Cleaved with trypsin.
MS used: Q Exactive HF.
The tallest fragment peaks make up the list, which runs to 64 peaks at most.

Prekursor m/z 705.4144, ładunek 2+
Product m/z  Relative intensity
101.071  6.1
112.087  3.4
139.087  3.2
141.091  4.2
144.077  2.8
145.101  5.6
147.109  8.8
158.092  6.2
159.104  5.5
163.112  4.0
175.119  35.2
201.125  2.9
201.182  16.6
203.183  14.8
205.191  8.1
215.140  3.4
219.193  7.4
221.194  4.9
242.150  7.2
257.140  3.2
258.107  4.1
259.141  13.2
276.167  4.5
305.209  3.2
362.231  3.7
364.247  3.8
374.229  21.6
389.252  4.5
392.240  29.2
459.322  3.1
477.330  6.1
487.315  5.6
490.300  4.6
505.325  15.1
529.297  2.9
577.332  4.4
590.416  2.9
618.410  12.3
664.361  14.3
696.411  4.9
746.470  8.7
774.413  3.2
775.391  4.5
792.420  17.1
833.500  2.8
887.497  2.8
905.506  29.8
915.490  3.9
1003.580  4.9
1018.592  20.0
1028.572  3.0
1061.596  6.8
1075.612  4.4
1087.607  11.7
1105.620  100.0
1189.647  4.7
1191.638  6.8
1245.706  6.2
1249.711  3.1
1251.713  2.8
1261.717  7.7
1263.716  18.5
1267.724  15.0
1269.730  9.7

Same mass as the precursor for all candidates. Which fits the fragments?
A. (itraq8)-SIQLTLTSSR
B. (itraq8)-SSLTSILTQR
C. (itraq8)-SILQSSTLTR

C, i.e. (itraq8)-SILQSSTLTR. In terms of matched b and y ions, the counts are 7 for A, 3 for B and 14 for C.

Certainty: very strong
Identified fragments: 101.071 imm(Q), 112.087 imm(R-NH3), 158.092 y1-NH3, 175.119 y1, 215.140 internal TL, 242.150 internal LQ, 259.141 y2-NH3, 276.167 y2, 364.247 a1, 389.252 y3, 392.240 b1, 477.330 a2, 487.315 b2-H2O, 490.300 y4, 505.325 b2, 577.332 y5, 590.416 a3, 618.410 b3, 664.361 y6, 696.411 precursor-H2O++, 746.470 b4, 774.413 y7-H2O, 775.391 y7-NH3, 792.420 y7, 833.500 b5, 887.497 y8-H2O, 905.506 y8, 1003.580 b7-H2O, 1018.592 y9